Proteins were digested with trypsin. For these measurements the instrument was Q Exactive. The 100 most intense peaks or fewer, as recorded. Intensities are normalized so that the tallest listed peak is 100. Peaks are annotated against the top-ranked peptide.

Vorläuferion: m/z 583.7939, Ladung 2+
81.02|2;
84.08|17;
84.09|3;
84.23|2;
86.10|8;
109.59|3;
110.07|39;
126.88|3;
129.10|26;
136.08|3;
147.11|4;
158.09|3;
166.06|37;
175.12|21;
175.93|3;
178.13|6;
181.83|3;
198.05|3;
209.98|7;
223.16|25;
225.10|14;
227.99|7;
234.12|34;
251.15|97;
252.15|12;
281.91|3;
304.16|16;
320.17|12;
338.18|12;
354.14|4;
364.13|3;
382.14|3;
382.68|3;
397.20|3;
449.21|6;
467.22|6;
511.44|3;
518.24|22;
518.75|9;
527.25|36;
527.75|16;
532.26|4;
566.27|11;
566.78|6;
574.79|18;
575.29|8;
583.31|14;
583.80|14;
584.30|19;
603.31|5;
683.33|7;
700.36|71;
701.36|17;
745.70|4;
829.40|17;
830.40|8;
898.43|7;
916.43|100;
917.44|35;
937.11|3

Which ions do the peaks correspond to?
86.10 → L/I immonium
110.07 → H immonium
158.09 → y1-17
175.12 → y1
223.16 → a2
225.10 → HS internal
251.15 → b2
252.15 → b2 iso1
304.16 → y2
320.17 → b3-18
338.18 → b3
354.14 → HSE internal
397.20 → EPGL internal
449.21 → b4-18
467.22 → b4
518.24 → y9-18^2
518.75 → y9-18^2 iso1
527.25 → y9^2
527.75 → y9^2 iso1
574.79 → precursor-18^2
575.29 → precursor-18^2 iso1
603.31 → y5
683.33 → y6-17
700.36 → y6
701.36 → y6 iso1
829.40 → y7
830.40 → y7 iso1
898.43 → y8-18
916.43 → y8
917.44 → y8 iso1

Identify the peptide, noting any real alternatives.
1. LHSEPGLEER (prob. 99%)